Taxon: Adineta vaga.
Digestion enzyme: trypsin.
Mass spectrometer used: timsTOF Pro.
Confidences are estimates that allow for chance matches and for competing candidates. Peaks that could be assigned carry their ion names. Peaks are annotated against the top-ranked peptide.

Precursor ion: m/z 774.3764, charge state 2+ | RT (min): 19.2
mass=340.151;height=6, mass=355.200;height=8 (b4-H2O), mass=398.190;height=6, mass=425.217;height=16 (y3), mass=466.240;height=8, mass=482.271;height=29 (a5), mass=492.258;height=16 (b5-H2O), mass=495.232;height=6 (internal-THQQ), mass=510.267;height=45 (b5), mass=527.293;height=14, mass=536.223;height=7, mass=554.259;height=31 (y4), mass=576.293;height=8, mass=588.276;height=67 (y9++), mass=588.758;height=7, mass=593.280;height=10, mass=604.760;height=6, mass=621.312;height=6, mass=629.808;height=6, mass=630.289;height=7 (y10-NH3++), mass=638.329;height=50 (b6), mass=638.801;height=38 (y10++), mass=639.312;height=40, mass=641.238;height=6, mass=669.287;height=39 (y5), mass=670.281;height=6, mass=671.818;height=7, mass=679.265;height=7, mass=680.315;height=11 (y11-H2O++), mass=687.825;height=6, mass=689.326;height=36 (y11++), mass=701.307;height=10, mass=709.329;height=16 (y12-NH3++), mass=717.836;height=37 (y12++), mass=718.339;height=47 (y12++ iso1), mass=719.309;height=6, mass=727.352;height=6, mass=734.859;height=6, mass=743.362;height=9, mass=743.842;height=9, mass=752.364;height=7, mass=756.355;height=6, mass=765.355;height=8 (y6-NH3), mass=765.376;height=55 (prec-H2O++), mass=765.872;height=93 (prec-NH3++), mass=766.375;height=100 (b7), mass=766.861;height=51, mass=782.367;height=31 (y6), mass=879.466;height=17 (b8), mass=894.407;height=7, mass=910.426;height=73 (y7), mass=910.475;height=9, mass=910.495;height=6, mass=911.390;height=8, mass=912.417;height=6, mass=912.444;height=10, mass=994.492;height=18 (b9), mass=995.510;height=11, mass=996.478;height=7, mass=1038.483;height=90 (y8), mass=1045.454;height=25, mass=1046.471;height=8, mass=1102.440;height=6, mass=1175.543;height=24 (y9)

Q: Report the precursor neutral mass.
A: In daltons, 1546.738, from (m/z − 1.00728) × 2.

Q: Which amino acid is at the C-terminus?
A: The residue is arginine (R).

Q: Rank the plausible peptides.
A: LGTTHQQIDEYSR (prob. 99%)